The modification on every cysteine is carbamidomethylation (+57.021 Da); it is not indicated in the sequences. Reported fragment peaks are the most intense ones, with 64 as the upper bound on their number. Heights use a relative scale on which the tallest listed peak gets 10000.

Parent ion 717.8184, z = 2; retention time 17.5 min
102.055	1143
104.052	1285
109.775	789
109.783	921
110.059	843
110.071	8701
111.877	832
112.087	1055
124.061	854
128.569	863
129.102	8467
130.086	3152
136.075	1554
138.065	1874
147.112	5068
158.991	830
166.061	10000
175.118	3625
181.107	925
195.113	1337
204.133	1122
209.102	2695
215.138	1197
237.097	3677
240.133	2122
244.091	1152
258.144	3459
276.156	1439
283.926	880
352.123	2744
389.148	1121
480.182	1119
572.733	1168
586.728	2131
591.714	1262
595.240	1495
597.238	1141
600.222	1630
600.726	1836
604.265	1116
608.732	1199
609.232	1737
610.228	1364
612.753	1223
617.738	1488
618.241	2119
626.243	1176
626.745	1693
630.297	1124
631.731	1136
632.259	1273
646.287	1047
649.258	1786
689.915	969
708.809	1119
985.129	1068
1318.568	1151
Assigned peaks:
147.112 y1 +K
276.156 y2 +E
166.061 b1 +[+27.9949]-H
237.097 b2 +A
352.123 b3 +D
480.182 b4 +Q
129.102 y1-H2O
130.086 y1-NH3
258.144 y2-H2O
646.287 y5-H2O
138.065 a1
209.102 a2
708.809 precursor-H2O++
244.091 internal-DQ
389.148 internal-EQM
102.055 E immonium
104.052 M immonium
110.071 H immonium
136.075 Y immonium
Peptide candidates:
1. [+27.9949]-HADQYKEQMEK - 0.85
PTMs: formylation on the N-terminus; Calculated mass: 1433.6245 Da; Intensity explained: 55%; Bonds covered: 6 of 10; Protein match: Myosin-10 (Myh10, Q61879); Protein positions: 1864-1874; Stretches of unproven order: Y5-M9

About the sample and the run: The sample originates from Mus musculus. The digest was prepared with trypsin. Instrument: Q Exactive HF; fragmentation: HCD.